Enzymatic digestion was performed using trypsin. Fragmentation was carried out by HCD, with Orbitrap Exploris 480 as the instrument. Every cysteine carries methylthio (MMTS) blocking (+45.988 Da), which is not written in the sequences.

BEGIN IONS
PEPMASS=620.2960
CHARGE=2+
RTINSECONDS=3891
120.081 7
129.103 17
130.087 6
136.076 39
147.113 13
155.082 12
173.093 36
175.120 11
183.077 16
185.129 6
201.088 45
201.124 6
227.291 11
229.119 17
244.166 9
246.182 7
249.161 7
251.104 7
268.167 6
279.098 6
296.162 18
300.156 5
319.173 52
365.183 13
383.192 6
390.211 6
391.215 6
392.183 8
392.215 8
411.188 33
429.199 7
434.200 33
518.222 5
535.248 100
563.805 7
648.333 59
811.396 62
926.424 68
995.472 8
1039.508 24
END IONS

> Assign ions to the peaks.
imm Y	136.076
a2	173.093
y1	175.120
b2-H2O	183.077
int(AL)	185.129
b2	201.088
int(LD-CO)	201.124
int(LD)	229.119
int(DY-CO)	251.104
int(DY)	279.098
b3-H2O	296.162
int(ALD)	300.156
y3	319.173
int(LDY)	392.183
b4-H2O	411.188
b4	429.199
y4	434.200
y5-NH3	518.222
y5	535.248
y6	648.333
y7	811.396
y8	926.424
y9	1039.508

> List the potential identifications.
EALDYITN[+0.9840]GSR (99%)

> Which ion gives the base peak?
m/z 535.248 is assigned as y5, that is, the last 5 residues (TNGSR), charge 1+.

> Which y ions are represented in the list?
y1, y3, y4, y5, y6, y7, y8 and y9.